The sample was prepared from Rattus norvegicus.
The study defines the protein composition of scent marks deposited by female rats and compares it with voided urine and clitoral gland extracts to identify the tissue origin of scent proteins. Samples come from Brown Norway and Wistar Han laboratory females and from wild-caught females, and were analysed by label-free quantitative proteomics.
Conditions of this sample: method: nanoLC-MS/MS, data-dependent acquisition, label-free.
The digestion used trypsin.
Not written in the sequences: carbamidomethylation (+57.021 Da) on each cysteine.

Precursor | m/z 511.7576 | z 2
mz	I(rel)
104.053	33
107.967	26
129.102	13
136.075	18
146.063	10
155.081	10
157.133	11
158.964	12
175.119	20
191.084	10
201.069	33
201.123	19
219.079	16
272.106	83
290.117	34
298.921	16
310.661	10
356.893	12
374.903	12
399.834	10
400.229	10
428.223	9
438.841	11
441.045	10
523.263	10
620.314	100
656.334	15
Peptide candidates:
- MSAIPGAGYR	0.99
PTMs: none | Molecular formula: C44H71N13O13S | Precursor mass error: -0.8 ppm | Matched intensity: 66% | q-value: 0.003 | Specificity: one end was not made by the enzyme | Order not fixed by the main ion series: M1-S2, G6-Y9
Peak identities: 175.119 y1+ | 523.263 y5+ | 620.314 y6+ | 310.661 y6++ | 219.079 b2+ | 290.117 b3+ | 201.069 b2-H2O+ | 272.106 b3-H2O+ | 191.084 a2+ | 155.081 internal PG | 104.053 immonium M | 136.075 immonium Y